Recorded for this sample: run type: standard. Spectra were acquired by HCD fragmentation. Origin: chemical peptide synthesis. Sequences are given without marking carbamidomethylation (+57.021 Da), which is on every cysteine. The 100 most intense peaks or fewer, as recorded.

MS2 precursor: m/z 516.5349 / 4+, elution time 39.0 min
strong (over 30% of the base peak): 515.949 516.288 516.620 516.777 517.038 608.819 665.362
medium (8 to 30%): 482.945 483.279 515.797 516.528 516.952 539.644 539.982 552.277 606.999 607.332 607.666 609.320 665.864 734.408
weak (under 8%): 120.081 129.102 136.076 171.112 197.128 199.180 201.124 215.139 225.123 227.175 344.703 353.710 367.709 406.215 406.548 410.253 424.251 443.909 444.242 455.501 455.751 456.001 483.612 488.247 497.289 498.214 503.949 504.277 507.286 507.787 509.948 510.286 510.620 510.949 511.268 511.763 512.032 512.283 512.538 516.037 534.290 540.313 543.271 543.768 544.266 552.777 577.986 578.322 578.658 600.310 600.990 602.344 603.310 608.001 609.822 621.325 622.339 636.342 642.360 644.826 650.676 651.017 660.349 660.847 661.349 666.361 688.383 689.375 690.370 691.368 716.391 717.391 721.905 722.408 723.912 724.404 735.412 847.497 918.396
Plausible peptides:
#1 LKEYSLILQNHTSEIFK | almost certain
Mods: none; Molecular formula: C95H151N23O28; Monoisotopic mass: 2062.1099 Da; Error: +0.3 ppm; Share of listed intensity explained: 33%; Bonds covered: 8 of 16; Residues whose order the peaks leave open: K2-Y4, N10-S13, E14-K17
Peak labels: 120.08 is imm. F | 129.10 is y1-H2O | 136.08 is imm. Y | 199.18 is internal-LI-CO | 201.12 is internal-SL | 227.18 is internal-LI | 367.71 is b6++ | 406.22 is y10+++ | 406.55 is y10+++ iso1 | 424.25 is b7++ | 443.91 is y11+++ | 444.24 is y11+++ iso1 | 488.25 is y8++ | 509.95 is b13+++ | 512.03 is precursor-H2O++++ | 512.28 is precursor-NH3++++ | 512.54 is precursor-NH3++++ iso1 | 534.29 is b4 | 543.27 is y9-H2O++ | 543.77 is y9-NH3++ | 544.27 is y9-NH3++ iso1 | 552.28 is y9++ | 552.78 is y9++ iso1 | 600.31 is y10-NH3++ | 603.31 is b5-H2O | 608.82 is y10++ | 609.32 is y10++ iso1 | 609.82 is y10++ iso2 | 621.33 is b5 | 650.68 is y16+++ | 665.36 is y11++ | 665.86 is y11++ iso1 | 666.36 is y11++ iso2 | 716.39 is b6-H2O | 717.39 is b6-NH3 | 721.91 is y12++ | 722.41 is y12++ iso1 | 734.41 is b6 | 735.41 is b6 iso1 | 847.50 is b7